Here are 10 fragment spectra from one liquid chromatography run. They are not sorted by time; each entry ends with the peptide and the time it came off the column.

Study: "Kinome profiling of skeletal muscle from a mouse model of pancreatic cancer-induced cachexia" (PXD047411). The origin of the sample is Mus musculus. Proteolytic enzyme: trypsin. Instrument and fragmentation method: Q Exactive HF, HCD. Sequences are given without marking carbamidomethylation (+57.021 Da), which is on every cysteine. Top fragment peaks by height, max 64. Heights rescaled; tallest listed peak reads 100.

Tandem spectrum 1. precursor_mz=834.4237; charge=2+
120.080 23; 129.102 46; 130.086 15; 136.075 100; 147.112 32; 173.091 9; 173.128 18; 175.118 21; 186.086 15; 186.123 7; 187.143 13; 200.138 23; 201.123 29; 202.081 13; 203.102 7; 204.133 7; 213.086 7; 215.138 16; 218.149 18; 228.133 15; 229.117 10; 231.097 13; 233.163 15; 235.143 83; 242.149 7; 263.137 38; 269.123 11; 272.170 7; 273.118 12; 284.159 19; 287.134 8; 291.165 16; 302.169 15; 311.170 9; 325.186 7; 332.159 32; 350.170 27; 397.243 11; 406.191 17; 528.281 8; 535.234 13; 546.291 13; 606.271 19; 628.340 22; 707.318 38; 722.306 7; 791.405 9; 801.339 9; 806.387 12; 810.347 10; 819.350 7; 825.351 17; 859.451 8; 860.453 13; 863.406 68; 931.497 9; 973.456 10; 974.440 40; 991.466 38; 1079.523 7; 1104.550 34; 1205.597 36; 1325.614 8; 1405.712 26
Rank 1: YVSLTIQGVTAEDSGK, probability 0.99
Interpreted peaks: 129.10 y1-H2O+, 130.09 y1-NH3+, 136.08 immonium Y, 147.11 y1+, 173.09 internal TA, 173.13 internal SL-CO, 186.09 internal QG, 186.12 y2-H2O+, 187.14 internal LT-CO, 201.12 internal SL, 204.13 y2+, 215.14 internal LT, 235.14 a2+, 242.15 internal IQ, 263.14 b2+, 284.16 internal SLT-H2O, 291.17 y3+, 302.17 internal SLT, 332.16 b3-H2O+, 350.17 b3+, 406.19 y4+, 535.23 y5+, 546.29 b5-H2O+, 606.27 y6+, 707.32 y7+, 806.39 y8+, 863.41 y9+, 973.46 y10-H2O+, 974.44 y10-NH3+, 991.47 y10+, 1104.55 y11+, 1205.60 y12+, 1405.71 y14+
Recorded at 77.0 min

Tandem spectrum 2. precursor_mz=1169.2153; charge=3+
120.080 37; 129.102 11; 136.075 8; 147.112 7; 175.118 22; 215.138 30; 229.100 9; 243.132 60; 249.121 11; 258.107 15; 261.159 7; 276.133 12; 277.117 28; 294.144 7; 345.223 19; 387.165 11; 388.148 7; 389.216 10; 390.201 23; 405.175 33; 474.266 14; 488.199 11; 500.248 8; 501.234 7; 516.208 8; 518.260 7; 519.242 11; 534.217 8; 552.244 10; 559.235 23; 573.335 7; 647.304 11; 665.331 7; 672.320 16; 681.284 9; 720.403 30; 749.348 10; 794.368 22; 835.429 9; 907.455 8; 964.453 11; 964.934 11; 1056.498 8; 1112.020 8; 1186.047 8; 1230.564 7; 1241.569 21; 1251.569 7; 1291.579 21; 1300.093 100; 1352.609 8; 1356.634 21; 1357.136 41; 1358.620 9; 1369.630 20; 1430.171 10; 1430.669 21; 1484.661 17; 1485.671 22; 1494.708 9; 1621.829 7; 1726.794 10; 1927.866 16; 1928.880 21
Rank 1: IEFEQFLPMMQAISNNKDQGGYEDFVEGLR, probability 0.99
Interpreted peaks: 120.08 immonium F, 136.08 immonium Y, 175.12 y1+, 215.14 a2+, 229.10 internal PM, 243.13 b2+, 249.12 internal EF-CO, 258.11 internal EQ, 261.16 internal FL, 276.13 internal QF, 277.12 internal EF, 345.22 y3+, 387.17 internal FEQ-H2O, 389.22 internal QFL, 390.20 b3+, 405.18 internal FEQ, 474.27 y4+, 488.20 internal PMMQ, 501.23 b4-H2O+, 518.26 internal EQFL, 519.24 b4+, 534.22 internal EFEQ, 552.24 internal FEQF, 559.24 internal PMMQA, 573.34 y5+, 647.30 b5+, 672.32 internal PMMQAI, 720.40 y6+, 794.37 b6+, 835.43 y7+, 907.46 b7+, 1056.50 y19++, 1112.02 y20-NH3++, 1186.05 y21++, 1241.57 y11+, 1251.57 y22++, 1291.58 y23-NH3++, 1300.09 y23++, 1352.61 y12-NH3+, 1356.63 y24++, 1357.14 y24++ isotope, 1369.63 y12+, 1430.17 y25++, 1430.67 y25++ isotope, 1484.66 y13+, 1485.67 y26-NH3++, 1726.79 y15+, 1927.87 y17+, 1928.88 y17+ isotope
Recorded at 121.0 min

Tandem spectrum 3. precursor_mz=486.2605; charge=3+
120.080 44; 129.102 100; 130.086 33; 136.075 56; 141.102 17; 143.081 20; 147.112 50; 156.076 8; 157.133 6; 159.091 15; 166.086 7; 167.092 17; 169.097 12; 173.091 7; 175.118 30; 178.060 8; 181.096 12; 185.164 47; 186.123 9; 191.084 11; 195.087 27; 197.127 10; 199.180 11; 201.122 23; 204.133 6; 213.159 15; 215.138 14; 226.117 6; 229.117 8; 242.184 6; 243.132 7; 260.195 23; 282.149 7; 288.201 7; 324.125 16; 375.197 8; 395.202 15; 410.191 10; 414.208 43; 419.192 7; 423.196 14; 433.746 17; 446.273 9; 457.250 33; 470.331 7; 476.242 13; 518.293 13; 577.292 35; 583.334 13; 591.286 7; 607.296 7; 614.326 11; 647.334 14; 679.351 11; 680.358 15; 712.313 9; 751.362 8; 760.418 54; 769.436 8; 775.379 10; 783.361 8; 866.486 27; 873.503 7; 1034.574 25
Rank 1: VEGHPAPSVHWLK, probability 0.99
Interpreted peaks: 129.10 y1-H2O+, 130.09 y1-NH3+, 147.11 y1+, 159.09 immonium W, 201.12 a2+, 229.12 b2+, 242.18 y2-H2O+, 260.20 y2+, 395.20 a4+, 423.20 b4+, 433.75 y7++, 446.27 y3+, 583.33 y4+, 591.29 b6+, 607.30 internal PSVHW, 679.35 y12++, 769.44 y6+, 775.38 b8+, 866.49 y7+, 1034.57 y9+
Likely interfering peptide: VIIENVGTK [z=2] - 213.16 b2+, 518.29 y5+, 647.33 y6+, 760.42 y7+, 873.50 y8+
Recorded at 37.0 min

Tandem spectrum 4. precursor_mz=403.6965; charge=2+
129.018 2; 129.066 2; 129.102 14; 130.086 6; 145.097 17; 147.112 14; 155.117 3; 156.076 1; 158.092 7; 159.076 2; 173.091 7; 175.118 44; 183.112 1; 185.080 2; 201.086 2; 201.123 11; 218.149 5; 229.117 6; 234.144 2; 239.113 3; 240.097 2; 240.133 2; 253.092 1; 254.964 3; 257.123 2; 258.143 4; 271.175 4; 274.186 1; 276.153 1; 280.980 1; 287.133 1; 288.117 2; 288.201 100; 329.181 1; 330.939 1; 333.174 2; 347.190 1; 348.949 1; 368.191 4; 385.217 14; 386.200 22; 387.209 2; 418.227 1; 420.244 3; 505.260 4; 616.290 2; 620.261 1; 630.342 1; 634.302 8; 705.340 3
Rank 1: TAESAEAK, probability 0.99
Interpreted peaks: 129.10 y1-H2O+, 130.09 y1-NH3+, 145.10 a2+, 147.11 y1+, 173.09 b2+, 201.12 y2-NH3+, 218.15 y2+, 288.12 internal AES, 329.18 y3-H2O+, 347.19 y3+, 418.23 y4+, 505.26 y5+, 616.29 y6-H2O+, 634.30 y6+, 705.34 y7+
Recorded at 4.4 min

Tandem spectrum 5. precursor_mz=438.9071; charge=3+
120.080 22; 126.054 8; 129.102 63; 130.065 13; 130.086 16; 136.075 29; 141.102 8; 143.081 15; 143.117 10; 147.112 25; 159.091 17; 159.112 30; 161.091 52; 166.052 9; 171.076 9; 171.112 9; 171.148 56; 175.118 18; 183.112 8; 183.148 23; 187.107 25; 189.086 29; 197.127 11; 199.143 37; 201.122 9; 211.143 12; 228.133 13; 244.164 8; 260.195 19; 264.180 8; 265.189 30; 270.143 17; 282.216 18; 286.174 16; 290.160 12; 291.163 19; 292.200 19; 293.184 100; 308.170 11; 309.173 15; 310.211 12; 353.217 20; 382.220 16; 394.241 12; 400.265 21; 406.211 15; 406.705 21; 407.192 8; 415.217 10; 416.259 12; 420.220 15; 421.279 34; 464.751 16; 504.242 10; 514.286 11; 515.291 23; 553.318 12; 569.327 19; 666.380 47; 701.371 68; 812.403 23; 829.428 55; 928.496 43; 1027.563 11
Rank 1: TSVVVQWDRPK, probability 0.99
Interpreted peaks: 129.10 y1-H2O+, 130.09 y1-NH3+, 147.11 y1+, 159.09 immonium W, 161.09 a2+, 171.08 b2-H2O+, 189.09 b2+, 244.16 y2+, 270.14 b3-H2O+, 286.17 internal SVV, 400.27 y3+, 406.21 y6-H2O++, 406.71 y6-NH3++, 415.22 y6++, 464.75 y7++, 514.29 y8++, 515.29 y4+, 701.37 y5+, 812.40 y6-NH3+, 829.43 y6+, 928.50 y7+, 1027.56 y8+
Recorded at 41.9 min

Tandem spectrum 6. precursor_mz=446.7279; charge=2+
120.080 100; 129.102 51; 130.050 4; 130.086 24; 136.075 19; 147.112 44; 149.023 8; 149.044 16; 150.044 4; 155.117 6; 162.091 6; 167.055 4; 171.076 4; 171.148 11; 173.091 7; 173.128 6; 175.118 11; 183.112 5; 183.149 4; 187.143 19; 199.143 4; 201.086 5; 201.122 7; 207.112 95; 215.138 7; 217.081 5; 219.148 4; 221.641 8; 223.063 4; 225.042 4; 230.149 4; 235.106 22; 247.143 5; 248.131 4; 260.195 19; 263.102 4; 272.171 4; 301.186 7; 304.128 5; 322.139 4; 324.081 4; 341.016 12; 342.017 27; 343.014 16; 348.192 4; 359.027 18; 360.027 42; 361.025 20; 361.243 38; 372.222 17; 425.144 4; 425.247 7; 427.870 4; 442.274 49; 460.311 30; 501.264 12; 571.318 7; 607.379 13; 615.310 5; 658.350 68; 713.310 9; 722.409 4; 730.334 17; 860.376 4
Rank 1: SFSEPLGR, probability 0.95
Interpreted peaks: 120.08 immonium F, 175.12 y1+, 207.11 a2+, 221.64 y4++, 235.11 b2+, 304.13 b3-H2O+, 322.14 b3+, 425.25 y4-NH3+, 442.27 y4+, 571.32 y5+, 658.35 y6+
Recorded at 38.4 min

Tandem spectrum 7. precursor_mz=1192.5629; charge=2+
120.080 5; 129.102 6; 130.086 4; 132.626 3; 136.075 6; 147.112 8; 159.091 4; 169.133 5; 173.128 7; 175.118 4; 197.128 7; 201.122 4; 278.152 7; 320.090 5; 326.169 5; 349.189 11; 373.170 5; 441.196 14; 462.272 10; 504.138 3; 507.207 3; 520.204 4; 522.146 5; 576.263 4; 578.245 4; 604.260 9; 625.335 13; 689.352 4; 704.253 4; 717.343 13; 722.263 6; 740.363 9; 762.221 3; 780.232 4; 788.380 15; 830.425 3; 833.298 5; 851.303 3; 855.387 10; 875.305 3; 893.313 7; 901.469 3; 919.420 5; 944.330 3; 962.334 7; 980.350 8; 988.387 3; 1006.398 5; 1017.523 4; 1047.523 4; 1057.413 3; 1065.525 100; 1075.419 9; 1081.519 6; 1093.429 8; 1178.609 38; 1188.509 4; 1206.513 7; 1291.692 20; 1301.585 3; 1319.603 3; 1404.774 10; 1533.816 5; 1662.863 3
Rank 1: SLGDM[+15.9949]SDEELLLPIDDYLAMK, probability 0.99
Interpreted peaks: 129.10 y1-H2O+, 130.09 y1-NH3+, 136.08 immonium Y, 147.11 y1+, 173.13 a2+, 201.12 b2+, 278.15 y2+, 320.09 internal GDM[+15.9949], 326.17 internal PID, 349.19 y3+, 373.17 b4+, 441.20 internal PIDD, 462.27 y4+, 507.21 internal IDDY, 520.20 b5+, 604.26 internal PIDDY, 625.34 y5+, 704.25 b7-H2O+, 717.34 internal PIDDYL, 722.26 b7+, 740.36 y6+, 833.30 b8-H2O+, 851.30 b8+, 855.39 y7+, 962.33 b9-H2O+, 980.35 b9+, 1047.52 y9-H2O+, 1065.53 y9+, 1075.42 b10-H2O+, 1093.43 b10+, 1178.61 y10+, 1188.51 b11-H2O+, 1206.51 b11+, 1291.69 y11+, 1301.59 b12-H2O+, 1319.60 b12+, 1404.77 y12+, 1533.82 y13+, 1662.86 y14+
Recorded at 121.1 min

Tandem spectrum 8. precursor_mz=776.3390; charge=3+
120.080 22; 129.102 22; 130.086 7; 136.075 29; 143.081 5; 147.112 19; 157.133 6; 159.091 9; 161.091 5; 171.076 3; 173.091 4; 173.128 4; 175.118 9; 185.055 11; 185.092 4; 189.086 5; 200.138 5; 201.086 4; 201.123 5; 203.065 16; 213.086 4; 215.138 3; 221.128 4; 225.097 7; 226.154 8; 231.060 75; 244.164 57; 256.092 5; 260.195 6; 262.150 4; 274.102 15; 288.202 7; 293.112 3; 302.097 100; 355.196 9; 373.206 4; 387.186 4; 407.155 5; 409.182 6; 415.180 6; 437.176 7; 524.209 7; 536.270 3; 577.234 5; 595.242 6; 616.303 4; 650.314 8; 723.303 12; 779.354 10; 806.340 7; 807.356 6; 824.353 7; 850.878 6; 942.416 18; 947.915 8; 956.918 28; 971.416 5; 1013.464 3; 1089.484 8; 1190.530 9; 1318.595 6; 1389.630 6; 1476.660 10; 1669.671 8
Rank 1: DDALPDSHSAQTFYENYEPK, probability 0.99
Interpreted peaks: 120.08 immonium F, 129.10 y1-H2O+, 130.09 y1-NH3+, 136.08 immonium Y, 147.11 y1+, 185.09 internal PD-CO, 203.07 a2+, 213.09 internal PD, 225.10 internal SH, 226.15 y2-H2O+, 231.06 b2+, 244.16 y2+, 274.10 a3+, 293.11 internal YE, 302.10 b3+, 355.20 y3-H2O+, 373.21 y3+, 387.19 a4+, 407.16 internal YEN, 415.18 b4+, 437.18 internal PDSH, 524.21 internal PDSHS, 536.27 y4+, 595.24 internal PDSHSA, 650.31 y5+, 779.35 y6+, 807.36 y13++, 850.88 y14++, 942.42 y7+, 947.92 y16-H2O++, 956.92 y16++, 1013.46 y17++, 1089.48 y8+, 1190.53 y9+, 1318.60 y10+, 1389.63 y11+, 1476.66 y12+
Recorded at 78.1 min

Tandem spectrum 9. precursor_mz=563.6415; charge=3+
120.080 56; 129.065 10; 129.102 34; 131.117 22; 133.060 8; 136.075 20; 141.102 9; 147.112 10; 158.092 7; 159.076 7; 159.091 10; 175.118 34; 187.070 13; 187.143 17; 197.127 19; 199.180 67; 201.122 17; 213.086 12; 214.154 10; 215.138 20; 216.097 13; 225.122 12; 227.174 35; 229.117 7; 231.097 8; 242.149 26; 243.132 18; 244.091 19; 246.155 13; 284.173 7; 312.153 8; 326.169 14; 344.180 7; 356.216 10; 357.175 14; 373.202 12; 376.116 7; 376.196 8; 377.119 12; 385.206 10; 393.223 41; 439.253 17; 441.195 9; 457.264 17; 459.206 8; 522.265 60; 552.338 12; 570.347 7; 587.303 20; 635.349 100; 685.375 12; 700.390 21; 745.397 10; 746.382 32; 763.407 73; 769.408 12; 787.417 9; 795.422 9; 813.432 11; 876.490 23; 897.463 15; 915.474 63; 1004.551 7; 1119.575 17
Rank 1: LLETIDQLQLEFAR, probability 0.99
Interpreted peaks: 120.08 immonium F, 158.09 y1-NH3+, 175.12 y1+, 187.14 internal TI-CO, 197.13 internal TI-H2O, 199.18 a2+, 201.12 internal ID-CO, 213.09 internal ET-H2O, 214.15 internal QL-CO, 215.14 internal TI, 216.10 internal DQ-CO, 225.12 internal LE-H2O, 227.17 b2+, 229.12 internal ID, 231.10 internal ET, 242.15 internal QL, 243.13 internal LE, 244.09 internal DQ, 246.16 y2+, 326.17 internal LET-H2O, 344.18 internal LET, 356.22 b3+, 357.18 internal IDQ, 373.20 y6-H2O++, 376.20 y3-NH3+, 393.22 y3+, 439.25 b4-H2O+, 457.26 b4+, 459.21 internal ETID, 522.27 y4+, 552.34 b5-H2O+, 570.35 b5+, 635.35 y5+, 685.38 b6+, 745.40 y6-H2O+, 746.38 y6-NH3+, 763.41 y6+, 795.42 b7-H2O+, 813.43 b7+, 876.49 y7+, 1004.55 y8+, 1119.58 y9+
Recorded at 111.9 min

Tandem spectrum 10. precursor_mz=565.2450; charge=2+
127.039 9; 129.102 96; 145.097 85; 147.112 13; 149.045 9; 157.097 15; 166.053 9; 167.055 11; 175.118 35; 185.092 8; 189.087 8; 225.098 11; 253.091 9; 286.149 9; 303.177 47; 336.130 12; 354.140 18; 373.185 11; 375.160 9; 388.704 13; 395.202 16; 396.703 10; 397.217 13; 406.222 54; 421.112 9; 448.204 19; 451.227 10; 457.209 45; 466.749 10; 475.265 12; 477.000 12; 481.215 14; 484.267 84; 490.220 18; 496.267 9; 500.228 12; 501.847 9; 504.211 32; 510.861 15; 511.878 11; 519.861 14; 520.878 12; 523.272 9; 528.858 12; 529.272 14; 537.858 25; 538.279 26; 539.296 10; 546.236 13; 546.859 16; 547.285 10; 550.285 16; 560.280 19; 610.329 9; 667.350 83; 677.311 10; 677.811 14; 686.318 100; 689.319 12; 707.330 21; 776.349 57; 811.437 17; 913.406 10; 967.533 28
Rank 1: SEHSEAADQR, probability 0.99
Interpreted peaks: 175.12 y1+, 189.09 a2+, 286.15 y2-NH3+, 303.18 y2+, 336.13 b3-H2O+, 354.14 b3+, 448.20 y8-H2O++, 457.21 y8++, 560.28 y5+, 689.32 y6+, 776.35 y7+, 913.41 y8+
Recorded at 4.4 min